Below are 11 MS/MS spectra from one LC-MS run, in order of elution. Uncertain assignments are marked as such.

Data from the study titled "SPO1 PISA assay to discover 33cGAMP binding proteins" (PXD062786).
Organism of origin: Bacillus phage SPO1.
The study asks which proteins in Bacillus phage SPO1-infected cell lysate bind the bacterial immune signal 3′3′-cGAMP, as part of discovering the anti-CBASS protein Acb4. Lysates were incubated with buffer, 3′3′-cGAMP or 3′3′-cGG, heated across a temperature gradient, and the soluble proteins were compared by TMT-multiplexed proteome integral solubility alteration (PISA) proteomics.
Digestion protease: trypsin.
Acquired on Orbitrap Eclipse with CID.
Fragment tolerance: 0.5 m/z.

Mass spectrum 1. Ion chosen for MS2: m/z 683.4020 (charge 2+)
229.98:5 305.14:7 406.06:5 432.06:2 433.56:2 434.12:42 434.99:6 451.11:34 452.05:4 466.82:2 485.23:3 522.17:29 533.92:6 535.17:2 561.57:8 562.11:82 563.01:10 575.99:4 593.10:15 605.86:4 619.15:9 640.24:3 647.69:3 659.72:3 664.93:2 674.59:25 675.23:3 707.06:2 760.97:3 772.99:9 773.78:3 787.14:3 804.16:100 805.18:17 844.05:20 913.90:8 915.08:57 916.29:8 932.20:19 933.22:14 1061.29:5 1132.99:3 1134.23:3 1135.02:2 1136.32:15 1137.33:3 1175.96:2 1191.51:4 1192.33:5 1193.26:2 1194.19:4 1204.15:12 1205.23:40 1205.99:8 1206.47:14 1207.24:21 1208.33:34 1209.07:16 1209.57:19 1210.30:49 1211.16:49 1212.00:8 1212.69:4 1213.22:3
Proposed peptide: [TMTpro]-EQPNAAK[TMTpro] [near certain]
Calculated mass: 1364.7909 Da; Precursor error: -1.1 ppm; Bond coverage: 6 of 6
Peak labels: a1 (406.06) | b1 (434.12) | b1 isotope (434.99) | y1 (451.11) | y1 isotope (452.05) | y2 (522.17) | a2 (533.92) | b2 (562.11) | b2 isotope (563.01) | y3-NH3 (575.99) | y3 (593.10) | y4 (707.06) | b4 (772.99) | y5-NH3 (787.14) | y5 (804.16) | y5 isotope (805.18) | b5 (844.05) | b6 (915.08) | y6 (932.20) | y6 isotope (933.22)

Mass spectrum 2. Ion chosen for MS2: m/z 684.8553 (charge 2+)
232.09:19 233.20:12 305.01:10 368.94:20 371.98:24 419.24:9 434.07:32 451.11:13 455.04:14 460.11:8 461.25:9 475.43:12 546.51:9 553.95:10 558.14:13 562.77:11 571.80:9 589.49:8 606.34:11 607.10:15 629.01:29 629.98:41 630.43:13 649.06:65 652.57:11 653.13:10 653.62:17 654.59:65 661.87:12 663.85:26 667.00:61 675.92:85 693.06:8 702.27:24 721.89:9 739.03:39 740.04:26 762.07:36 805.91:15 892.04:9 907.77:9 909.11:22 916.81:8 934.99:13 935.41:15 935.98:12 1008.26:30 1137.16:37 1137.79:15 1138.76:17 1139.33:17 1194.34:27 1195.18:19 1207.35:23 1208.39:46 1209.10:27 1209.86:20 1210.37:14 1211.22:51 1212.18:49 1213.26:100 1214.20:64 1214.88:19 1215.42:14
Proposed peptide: [TMTpro]-EEQAFVEGR [very likely]
Calculated mass: 1367.7006 Da; Precursor error: -3.3 ppm; Bond coverage: 6 of 8
Peak labels: y2 (232.09) | b1 (434.07) | y4 (460.11) | y5 (607.10) | precursor-H2O^2 (675.92) | b4 (762.07) | b5 (909.11) | y8 (935.41) | b6 (1008.26) | b7 (1137.16) | b8 (1194.34) | b8 isotope (1195.18)

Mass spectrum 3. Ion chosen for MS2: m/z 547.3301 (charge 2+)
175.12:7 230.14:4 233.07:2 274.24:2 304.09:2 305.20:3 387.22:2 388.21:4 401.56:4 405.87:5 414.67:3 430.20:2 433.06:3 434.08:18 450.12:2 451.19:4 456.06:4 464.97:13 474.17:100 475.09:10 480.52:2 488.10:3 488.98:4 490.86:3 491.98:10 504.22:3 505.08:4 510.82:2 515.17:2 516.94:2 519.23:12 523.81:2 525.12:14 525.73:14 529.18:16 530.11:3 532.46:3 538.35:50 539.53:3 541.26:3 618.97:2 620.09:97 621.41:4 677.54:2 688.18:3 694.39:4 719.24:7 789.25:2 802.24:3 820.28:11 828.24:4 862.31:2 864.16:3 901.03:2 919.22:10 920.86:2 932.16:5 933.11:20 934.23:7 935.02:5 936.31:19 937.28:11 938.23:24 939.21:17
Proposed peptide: [TMTpro]-TVDVTVR [very likely]
Calculated mass: 1092.6464 Da; Precursor error: -0.7 ppm; Bond coverage: 6 of 6
Peak labels: y1 (175.12) | y4-H2O (456.06) | y4 (474.17) | y4 isotope (475.09) | b2 (505.08) | precursor-H2O^2 (538.35) | b3 (620.09) | y6 (688.18) | b4 (719.24) | b5-H2O (802.24) | b5 (820.28) | b6 (919.22)

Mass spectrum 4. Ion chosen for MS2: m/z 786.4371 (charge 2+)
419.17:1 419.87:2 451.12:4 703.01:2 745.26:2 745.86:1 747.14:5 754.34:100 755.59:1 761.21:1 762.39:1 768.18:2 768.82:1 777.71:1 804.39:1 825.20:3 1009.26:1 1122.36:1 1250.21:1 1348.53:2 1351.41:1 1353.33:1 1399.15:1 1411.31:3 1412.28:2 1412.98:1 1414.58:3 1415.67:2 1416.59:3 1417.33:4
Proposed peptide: [TMTpro]-GGVNDNM[Oxidation]IK[TMTpro] [very likely]
Calculated mass: 1570.8634 Da; Precursor error: -2.4 ppm; Bond coverage: 2 of 8
Peak labels: y1 (451.12) | b5 (747.14) | y4 (825.20)

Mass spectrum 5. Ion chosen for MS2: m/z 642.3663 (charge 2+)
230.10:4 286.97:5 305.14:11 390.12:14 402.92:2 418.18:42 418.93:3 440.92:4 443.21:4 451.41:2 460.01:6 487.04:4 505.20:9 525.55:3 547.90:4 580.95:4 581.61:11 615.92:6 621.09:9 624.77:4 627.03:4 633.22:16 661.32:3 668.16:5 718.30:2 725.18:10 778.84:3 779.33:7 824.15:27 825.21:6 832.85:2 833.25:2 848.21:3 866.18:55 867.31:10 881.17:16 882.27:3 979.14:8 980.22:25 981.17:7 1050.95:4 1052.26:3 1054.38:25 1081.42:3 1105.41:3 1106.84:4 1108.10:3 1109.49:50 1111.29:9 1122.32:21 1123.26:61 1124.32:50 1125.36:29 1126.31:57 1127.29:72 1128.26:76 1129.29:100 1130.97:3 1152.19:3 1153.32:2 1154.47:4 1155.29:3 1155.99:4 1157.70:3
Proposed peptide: [TMTpro]-ISYGVGVER [near certain]
Calculated mass: 1282.7206 Da; Precursor error: -2.0 ppm; Bond coverage: 8 of 8
Peak labels: y2-NH3 (286.97) | a1 or y7^2 (390.12) | y3 (402.92) | b1 (418.18) | y4 (460.01) | b2-H2O (487.04) | b2 (505.20) | precursor-H2O^2 (633.22) | b3 (668.16) | b4 (725.18) | y7 (779.33) | b5 (824.15) | b5 isotope (825.21) | y8-H2O (848.21) | y8 (866.18) | y8 isotope (867.31) | b6 (881.17) | b6 isotope (882.27) | b7 (980.22) | b7 isotope (981.17) | a8 (1081.42) | b8 (1109.49)

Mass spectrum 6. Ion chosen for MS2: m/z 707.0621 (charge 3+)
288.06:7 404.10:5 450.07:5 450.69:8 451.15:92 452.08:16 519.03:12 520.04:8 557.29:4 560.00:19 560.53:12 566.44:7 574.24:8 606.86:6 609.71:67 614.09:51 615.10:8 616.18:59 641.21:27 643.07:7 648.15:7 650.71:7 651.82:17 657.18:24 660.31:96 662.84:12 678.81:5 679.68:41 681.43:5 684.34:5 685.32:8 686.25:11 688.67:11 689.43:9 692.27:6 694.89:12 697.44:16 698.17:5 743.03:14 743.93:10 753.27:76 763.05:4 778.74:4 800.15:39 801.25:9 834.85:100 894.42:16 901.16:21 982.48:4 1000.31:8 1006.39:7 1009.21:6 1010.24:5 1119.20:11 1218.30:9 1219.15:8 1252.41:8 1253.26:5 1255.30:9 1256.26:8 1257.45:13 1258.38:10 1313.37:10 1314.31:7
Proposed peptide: [TMTpro]-VITSDGEIVTGEYK[TMTpro] [near certain]
Calculated mass: 2118.1705 Da; Precursor error: -2.9 ppm; Bond coverage: 8 of 13
Peak labels: b1 (404.10) | y1 (451.15) | y1 isotope (452.08) | y7^2 (557.29) | b8^2 (560.00) | b9^2 (609.71) | y2 (614.09) | y2 isotope (615.10) | y9-H2O^2 (641.21) | b10^2 (660.31) | b11-H2O^2 (679.68) | b11^2 (688.67) | y3 (743.03) | b12^2 (753.27) | y4 (800.15) | y4 isotope (801.25) | b13^2 (834.85) | y5 (901.16) | y6 (1000.31) | b7 (1006.39) | b8 (1119.20) | b9 (1218.30) | b9 isotope (1219.15)

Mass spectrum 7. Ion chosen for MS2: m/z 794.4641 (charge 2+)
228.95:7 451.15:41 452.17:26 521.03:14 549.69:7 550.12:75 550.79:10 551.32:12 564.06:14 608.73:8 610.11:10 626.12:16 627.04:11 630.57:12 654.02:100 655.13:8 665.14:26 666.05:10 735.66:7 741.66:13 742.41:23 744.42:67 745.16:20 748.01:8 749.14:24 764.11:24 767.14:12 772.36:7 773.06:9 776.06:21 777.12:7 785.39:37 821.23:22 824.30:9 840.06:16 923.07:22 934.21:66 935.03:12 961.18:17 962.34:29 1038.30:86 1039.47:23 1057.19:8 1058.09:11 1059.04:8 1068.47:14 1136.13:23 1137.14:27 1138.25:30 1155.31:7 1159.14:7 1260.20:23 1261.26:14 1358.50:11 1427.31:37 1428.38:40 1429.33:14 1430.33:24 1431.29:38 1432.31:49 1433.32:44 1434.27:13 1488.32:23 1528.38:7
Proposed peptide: [TMTpro]-FSDLGVDVK[TMTpro] [near certain]
Calculated mass: 1586.9165 Da; Precursor error: -1.8 ppm; Bond coverage: 6 of 8
Peak labels: y1 (451.15) | b2-H2O (521.03) | y2 (550.12) | a3 (626.12) | b3 (654.02) | b3 isotope (655.13) | y3 (665.14) | y3 isotope (666.05) | b4-H2O (749.14) | y4 (764.11) | b4 (767.14) | precursor-H2O^2 (785.39) | y5 (821.23) | b5 (824.30) | b6 (923.07) | y6 (934.21) | y6 isotope (935.03) | b7 (1038.30) | b7 isotope (1039.47)

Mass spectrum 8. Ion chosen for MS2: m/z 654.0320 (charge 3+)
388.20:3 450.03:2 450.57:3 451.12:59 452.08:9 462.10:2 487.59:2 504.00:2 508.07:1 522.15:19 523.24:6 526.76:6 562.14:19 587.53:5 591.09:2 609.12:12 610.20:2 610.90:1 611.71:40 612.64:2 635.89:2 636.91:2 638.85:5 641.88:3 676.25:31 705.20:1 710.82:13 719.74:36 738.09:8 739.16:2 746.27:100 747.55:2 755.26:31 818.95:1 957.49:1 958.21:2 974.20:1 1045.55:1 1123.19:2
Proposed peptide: [TMTpro]-VAFTAEEAVESAK[TMTpro] [very likely]
Calculated mass: 1959.0810 Da; Precursor error: -3.5 ppm; Bond coverage: 6 of 12
Peak labels: y1 (451.12) | y1 isotope (452.08) | y2 (522.15) | y2 isotope (523.24) | b7^2 (526.76) | b8^2 (562.14) | y3 (609.12) | y3 isotope (610.20) | b9^2 (611.71) | b10^2 (676.25) | b11-H2O^2 (710.82) | b11^2 (719.74) | y4 (738.09) | y4 isotope (739.16) | b12-H2O^2 (746.27) | b12^2 (755.26)

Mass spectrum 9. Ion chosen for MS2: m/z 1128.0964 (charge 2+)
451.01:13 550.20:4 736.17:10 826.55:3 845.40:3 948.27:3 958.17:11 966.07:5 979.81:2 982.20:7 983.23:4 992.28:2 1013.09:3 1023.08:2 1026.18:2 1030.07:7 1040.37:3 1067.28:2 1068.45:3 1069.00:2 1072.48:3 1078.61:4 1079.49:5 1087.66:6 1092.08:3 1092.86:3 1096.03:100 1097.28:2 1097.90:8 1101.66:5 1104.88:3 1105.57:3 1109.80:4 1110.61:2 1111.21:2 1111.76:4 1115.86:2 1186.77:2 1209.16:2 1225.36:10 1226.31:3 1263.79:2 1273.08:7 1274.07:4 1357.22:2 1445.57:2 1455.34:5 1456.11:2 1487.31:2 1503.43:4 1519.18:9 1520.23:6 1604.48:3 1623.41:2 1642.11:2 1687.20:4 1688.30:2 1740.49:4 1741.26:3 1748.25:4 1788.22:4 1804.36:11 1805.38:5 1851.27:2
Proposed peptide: [TMTpro]-VNSM[Oxidation]YDQDFVSVVK[TMTpro] [near certain]
Calculated mass: 2254.1801 Da; Precursor error: -0.8 ppm; Bond coverage: 6 of 13
Peak labels: y1 (451.01) | y2 (550.20) | y4 (736.17) | y6 (982.20) | y6 isotope (983.23) | b6-NH3 (1013.09) | b6 (1030.07) | y8 (1225.36) | y8 isotope (1226.31) | b8 (1273.08) | b8 isotope (1274.07) | y10 (1503.43)

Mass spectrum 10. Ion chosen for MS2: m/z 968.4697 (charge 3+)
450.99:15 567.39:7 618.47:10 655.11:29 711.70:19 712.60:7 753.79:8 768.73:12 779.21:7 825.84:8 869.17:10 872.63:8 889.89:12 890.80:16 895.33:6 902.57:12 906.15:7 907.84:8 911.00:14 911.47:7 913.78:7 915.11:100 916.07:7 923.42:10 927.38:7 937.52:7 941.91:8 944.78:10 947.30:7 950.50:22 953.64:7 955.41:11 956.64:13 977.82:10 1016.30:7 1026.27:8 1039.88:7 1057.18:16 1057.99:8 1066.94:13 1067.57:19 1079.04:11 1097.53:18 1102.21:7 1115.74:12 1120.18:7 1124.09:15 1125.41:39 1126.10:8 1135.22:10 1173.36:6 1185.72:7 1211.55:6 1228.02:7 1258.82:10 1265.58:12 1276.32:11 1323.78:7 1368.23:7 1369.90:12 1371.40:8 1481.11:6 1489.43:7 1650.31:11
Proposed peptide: [TMTpro]-M[Oxidation]LASNPDLLM[Oxidation]LDEPTTAVDYDSR [toss-up]
Peak labels: y11-H2O^2 or b3-H2O (618.47) | y5 (655.11) | b11^2 (768.73) | b12^2 (825.84) | b13^2 (890.80) | b18^2 (1125.41)

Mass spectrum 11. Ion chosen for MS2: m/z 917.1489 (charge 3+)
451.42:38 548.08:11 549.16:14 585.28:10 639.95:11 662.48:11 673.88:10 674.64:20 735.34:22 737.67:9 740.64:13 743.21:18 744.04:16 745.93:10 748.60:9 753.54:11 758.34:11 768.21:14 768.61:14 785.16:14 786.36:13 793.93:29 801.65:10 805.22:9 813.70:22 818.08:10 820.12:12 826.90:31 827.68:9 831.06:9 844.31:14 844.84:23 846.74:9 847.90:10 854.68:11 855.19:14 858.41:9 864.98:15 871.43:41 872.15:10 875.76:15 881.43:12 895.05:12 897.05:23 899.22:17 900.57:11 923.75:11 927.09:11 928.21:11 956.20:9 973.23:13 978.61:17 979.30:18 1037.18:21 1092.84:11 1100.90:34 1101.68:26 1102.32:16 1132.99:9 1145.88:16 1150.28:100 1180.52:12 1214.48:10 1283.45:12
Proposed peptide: [TMTpro]-HTVDNEPLSSLEDLTDEVK[TMTpro] [very likely]
Calculated mass: 2748.4315 Da; Precursor error: -2.4 ppm; Bond coverage: 6 of 18
Peak labels: y1 (451.42) | y12^2 (826.90) | b5 or b13^2 (871.43) | y13^2 (875.76) | b14^2 (928.21) | b15^2 (978.61) | b17^2 (1100.90) | b18^2 (1150.28)